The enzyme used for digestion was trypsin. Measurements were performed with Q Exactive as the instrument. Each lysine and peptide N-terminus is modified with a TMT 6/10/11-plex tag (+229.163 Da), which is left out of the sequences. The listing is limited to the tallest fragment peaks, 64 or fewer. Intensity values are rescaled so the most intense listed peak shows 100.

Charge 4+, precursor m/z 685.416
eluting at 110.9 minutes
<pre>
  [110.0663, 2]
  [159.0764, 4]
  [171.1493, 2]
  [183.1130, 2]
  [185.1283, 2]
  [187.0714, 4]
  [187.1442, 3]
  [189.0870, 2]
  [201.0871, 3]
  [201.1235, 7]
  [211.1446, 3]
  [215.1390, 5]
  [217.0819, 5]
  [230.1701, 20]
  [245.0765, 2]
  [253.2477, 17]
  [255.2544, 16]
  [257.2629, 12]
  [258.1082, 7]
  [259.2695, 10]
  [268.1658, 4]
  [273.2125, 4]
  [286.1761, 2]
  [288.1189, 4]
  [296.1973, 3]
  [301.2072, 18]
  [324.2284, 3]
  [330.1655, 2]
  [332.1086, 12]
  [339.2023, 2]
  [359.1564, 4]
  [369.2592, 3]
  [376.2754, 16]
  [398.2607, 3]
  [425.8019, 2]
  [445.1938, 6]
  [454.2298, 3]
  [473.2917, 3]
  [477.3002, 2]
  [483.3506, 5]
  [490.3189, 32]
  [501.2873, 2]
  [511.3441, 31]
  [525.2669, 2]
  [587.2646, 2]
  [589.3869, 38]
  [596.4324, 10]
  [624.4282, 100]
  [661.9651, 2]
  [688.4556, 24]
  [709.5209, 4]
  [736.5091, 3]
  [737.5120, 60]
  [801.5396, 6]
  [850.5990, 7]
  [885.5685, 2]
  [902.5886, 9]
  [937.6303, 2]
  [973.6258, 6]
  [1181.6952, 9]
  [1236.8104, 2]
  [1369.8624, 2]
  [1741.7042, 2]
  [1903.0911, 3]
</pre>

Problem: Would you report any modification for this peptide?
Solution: Modifications to report: none.

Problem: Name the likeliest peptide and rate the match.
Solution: APLLIISEDITGEALATLVVNK 0.99

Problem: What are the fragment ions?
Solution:
159.0764  internal TG
183.1130  internal IS-H2O
185.1283  internal AL
187.0714  internal GE
187.1442  internal IT-CO
189.0870  internal SE-CO
201.0871  internal EA
201.1235  internal IS
211.1446  internal PL
215.1390  internal IT
217.0819  internal SE
230.1701  intact tag
245.0765  internal ED
258.1082  internal GEA
268.1658  internal LAT-H2O
273.2125  a1
286.1761  internal LAT
288.1189  internal TGE
301.2072  b1
324.2284  internal PLL
330.1655  internal ISE
332.1086  internal SED
359.1564  internal TGEA
376.2754  y1
398.2607  b2
445.1938  internal ISED
473.2917  y2-NH3
483.3506  a3
490.3189  y2
511.3441  b3
589.3869  y3
596.4324  a4
624.4282  b4
688.4556  y4
709.5209  a5
737.5120  b5
801.5396  y5
850.5990  b6
885.5685  y6-NH3
902.5886  y6
937.6303  b7
973.6258  y7
1181.6952  b9